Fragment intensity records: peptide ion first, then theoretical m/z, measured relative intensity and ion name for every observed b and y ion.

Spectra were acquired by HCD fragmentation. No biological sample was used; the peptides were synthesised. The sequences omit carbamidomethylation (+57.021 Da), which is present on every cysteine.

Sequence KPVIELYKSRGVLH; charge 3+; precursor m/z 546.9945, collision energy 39
156.077 100 y1
226.155 7 b2
269.161 10 y2
325.223 4 b3
368.229 1 y3
398.743 2 y7^2
425.251 2 y4
438.307 3 b4
480.275 4 y8^2
536.817 7 y9^2
567.350 2 b5
581.352 2 y5
601.338 9 y10^2
607.866 4 b10^2
657.880 12 y11^2
668.384 14 y6
680.434 1 b6
685.911 1 b12^2
707.414 5 y12^2
755.941 5 y13^2
796.479 16 y7
959.542 23 y8
1072.626 13 y9
1201.669 14 y10
1214.726 4 b10
1314.753 8 y11
1413.821 1 y12

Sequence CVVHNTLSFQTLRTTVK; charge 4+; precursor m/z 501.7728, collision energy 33
147.113 53 y1
246.181 11 y2
248.620 5 b4^2
260.106 19 b2
305.642 22 b5^2
356.166 26 b6^2
359.175 5 b3
409.758 13 y7^2
473.788 26 y8^2
496.234 18 b4
547.322 31 y9^2
549.306 28 y14^3
553.287 4 b14^3
582.328 25 y15^3
590.838 100 y10^2
604.378 5 y5
610.277 16 b5
647.380 24 y11^2
697.904 13 y12^2
711.324 35 b6
717.462 12 y6
754.925 23 y13^2
818.509 39 y7
823.455 9 y14^2
946.568 30 y8
1093.636 8 y9
1180.668 12 y10

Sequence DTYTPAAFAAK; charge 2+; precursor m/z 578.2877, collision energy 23
147.113 2 y1
217.082 18 b2
218.150 1 y2
289.187 3 y3
338.195 15 y7^2
380.145 12 b3
388.719 3 y8^2
436.255 2 y4
470.250 6 y9^2
481.193 29 b4
507.293 2 y5
675.382 100 y7
776.430 34 y8
939.493 23 y9

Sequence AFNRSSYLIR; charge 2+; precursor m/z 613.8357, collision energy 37
175.119 100 y1
219.113 17 b2
288.203 11 y2
333.156 2 b3
401.287 10 y3
413.696 2 b7^2
447.761 4 y7^2
470.238 2 b8^2
489.257 12 b4
504.783 9 y8^2
564.350 11 y4
576.289 3 b5
578.317 5 y9^2
651.382 25 y5
663.321 13 b6
738.414 59 y6
826.384 50 b7
939.468 56 b8
1008.559 1 y8
1052.552 15 b9

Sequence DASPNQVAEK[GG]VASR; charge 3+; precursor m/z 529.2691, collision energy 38
175.119 14 y1
187.071 59 b2
262.151 16 y2
274.103 11 b3
333.188 49 y3
337.701 4 y5^2
432.257 50 y4
437.741 3 y7^2
656.852 4 y11^2
674.394 30 y5
700.368 2 y12^2
803.437 37 y6
874.474 100 y7
973.543 45 y8
1101.601 22 y9
1215.644 14 y10

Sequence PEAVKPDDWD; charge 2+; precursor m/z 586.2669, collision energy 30
134.045 56 y1
227.103 100 b2
298.140 56 b3
320.124 18 y2
397.208 35 b4
426.709 19 b8^2
519.748 50 b9^2
525.303 11 b5
622.356 5 b6
647.231 75 y5
737.383 8 b7
775.326 40 y6
852.410 29 b8
874.394 19 y7
945.431 75 y8
1038.489 8 b9
1074.474 46 y9

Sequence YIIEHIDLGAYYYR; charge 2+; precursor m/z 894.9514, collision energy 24
277.155 40 b2
635.814 40 y10^2
656.340 60 b5
700.336 40 y11^2
756.878 100 y12^2
769.424 40 b6
792.367 40 y6
884.451 20 b7
905.452 40 y7
997.535 20 b8
1020.479 100 y8
1133.563 60 y9
1270.621 40 y10

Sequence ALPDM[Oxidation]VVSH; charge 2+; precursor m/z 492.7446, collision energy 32
156.077 51 y1
185.128 12 b2
243.109 20 y2
342.177 11 y3
400.684 100 y7^2
441.246 6 y4
457.226 2 y8^2
588.281 11 y5
703.308 22 y6
800.361 26 y7

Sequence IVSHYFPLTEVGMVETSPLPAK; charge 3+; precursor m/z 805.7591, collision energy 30
147.113 24 y1
218.150 10 y2
315.203 100 y3
422.721 3 b7^2
437.251 5 b4
525.340 31 y5
529.787 10 b9^2
594.308 13 b10^2
600.314 23 b5
612.372 19 y6
643.843 8 b11^2
672.353 26 b12^2
713.419 35 y7
747.382 45 b6
787.408 3 b14^2
842.462 56 y8
844.435 10 b7
941.530 40 y9
957.519 19 b8
1058.567 11 b9
1072.571 15 y10
1129.592 47 y11
1187.609 31 b10
1286.678 6 b11
1343.699 18 b12
1474.740 3 b13

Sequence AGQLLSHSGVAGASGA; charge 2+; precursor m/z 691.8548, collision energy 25
129.066 30 b2
257.124 48 b3
305.146 59 y4
370.208 33 b4
433.204 26 y6
475.756 11 b10^2
483.293 22 b5
539.786 63 b12^2
589.294 11 y8
647.331 96 b15^2
707.383 19 b7
794.416 15 b8
851.437 26 b9
900.417 44 y11
950.505 78 b10
1013.501 26 y12
1078.564 100 b12
1126.585 15 y13